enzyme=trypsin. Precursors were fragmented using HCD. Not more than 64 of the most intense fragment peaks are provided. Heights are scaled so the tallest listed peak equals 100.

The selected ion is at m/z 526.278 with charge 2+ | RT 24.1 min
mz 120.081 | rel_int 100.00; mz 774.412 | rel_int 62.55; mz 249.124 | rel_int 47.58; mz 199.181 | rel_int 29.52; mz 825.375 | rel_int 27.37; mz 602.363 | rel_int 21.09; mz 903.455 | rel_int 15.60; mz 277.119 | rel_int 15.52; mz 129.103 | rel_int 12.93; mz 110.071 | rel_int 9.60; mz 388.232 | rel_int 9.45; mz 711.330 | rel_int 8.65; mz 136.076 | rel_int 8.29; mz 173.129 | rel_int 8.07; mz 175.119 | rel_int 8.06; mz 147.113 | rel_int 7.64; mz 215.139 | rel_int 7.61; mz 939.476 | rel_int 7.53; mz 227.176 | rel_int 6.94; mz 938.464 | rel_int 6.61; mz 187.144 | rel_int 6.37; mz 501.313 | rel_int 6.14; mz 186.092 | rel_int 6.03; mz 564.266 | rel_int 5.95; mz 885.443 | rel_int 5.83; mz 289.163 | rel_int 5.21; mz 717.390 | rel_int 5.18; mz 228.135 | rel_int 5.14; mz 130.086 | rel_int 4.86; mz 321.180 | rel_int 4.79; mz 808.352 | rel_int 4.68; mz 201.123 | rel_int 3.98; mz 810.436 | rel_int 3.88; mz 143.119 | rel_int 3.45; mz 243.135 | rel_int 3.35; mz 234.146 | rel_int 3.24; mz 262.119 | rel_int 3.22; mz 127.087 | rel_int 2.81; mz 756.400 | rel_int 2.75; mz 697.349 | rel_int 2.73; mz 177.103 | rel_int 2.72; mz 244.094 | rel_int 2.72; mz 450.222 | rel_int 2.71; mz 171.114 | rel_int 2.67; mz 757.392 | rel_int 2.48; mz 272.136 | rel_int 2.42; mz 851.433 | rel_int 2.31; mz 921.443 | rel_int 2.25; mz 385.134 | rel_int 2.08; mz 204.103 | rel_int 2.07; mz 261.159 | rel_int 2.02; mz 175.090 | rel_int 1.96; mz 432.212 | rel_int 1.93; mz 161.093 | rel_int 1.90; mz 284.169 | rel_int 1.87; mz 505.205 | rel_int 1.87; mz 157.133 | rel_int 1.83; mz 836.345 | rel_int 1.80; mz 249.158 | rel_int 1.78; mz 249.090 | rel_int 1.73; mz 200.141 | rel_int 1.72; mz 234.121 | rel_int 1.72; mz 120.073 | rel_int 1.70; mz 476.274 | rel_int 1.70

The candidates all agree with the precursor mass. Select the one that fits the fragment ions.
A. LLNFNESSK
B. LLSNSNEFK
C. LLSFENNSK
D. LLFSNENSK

Result: A, LLNFNESSK. Matched b and y ion counts: 9 for A, 4 for B, 5 for C and 5 for D.

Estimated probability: 0.99
Annotation: 147.113 -> y1, 234.146 -> y2, 321.180 -> y3, 450.222 -> y4, 564.266 -> y5, 711.330 -> y6, 825.375 -> y7, 938.464 -> y8, 227.176 -> b2, 129.103 -> y1-H2O, 130.086 -> y1-NH3, 432.212 -> y4-H2O, 808.352 -> y7-NH3, 921.443 -> y8-NH3, 199.181 -> a2, 505.205 -> int. NFNE, 120.081 -> imm F, 939.476 -> y8 iso1
Likely also present: FEGDTLVNR (2+), giving 175.119 -> y1, 277.119 -> b2, 289.163 -> y2, 388.232 -> y3, 501.313 -> y4, 602.363 -> y5, 717.390 -> y6, 774.412 -> y7, 903.455 -> y8